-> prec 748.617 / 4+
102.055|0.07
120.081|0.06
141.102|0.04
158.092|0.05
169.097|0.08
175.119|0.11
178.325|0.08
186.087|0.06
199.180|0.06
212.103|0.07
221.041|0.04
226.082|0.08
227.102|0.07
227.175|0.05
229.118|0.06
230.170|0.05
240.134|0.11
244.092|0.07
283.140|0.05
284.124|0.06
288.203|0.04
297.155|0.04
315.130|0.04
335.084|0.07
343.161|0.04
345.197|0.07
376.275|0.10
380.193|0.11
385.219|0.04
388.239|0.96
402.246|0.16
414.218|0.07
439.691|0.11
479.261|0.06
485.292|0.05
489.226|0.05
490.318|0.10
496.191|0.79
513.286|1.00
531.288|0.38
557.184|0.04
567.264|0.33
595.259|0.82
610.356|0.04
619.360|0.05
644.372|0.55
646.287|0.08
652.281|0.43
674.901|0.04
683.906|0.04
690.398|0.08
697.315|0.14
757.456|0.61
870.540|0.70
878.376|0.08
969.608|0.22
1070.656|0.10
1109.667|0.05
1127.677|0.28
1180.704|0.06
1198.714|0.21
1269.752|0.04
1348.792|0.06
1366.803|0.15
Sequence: [TMT6plex]-DC[Trioxidation]VGPEVENAC[Methylthio]ANPAAGTVILLENLR 0.90
Elemental formula: C121[13C]4H208N33[15N]O44S3
Matched intensity: 71%
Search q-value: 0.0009
Taxon: Mus musculus
Measured neutral mass: 2990.439 Da
Assignments: Imm-E at 102.055, internal PA-28 at 141.102, y1-17 at 158.092, internal PA at 169.097, y1 at 175.119, internal NA at 186.087, internal IL-28 at 199.180, internal NP at 212.103, internal AC[Methylthio] at 221.041, internal EN-18 at 226.082, internal PE at 227.102, internal IL at 227.175, internal EV at 229.118, intact tag at 230.170, internal PAA at 240.134, internal EN at 244.092, internal ANP at 283.140, internal GPE at 284.124, y2 at 288.203, internal PAAG at 297.155, internal ENA at 315.130, internal NAC[Methylthio] at 335.084, internal VEN at 343.161, b1 at 345.197, y3-17 at 385.219, y3 at 402.246, b2 at 496.191, y4 at 531.288, a3 at 567.264, b3 at 595.259, y5 at 644.372, b4 at 652.281, y13-18(2+) at 674.901, y13(2+) at 683.906, y6 at 757.456, y7 at 870.540, b6 at 878.376, y8 at 969.608, y9 at 1070.656, y10-18 at 1109.667, y10 at 1127.677, y11-18 at 1180.704, y11 at 1198.714, y12 at 1269.752, y13-18 at 1348.792, y13 at 1366.803

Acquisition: Sampled organism(s): Mus musculus. The sample was digested using trypsin. Mass spectrometer: Orbitrap Fusion Lumos.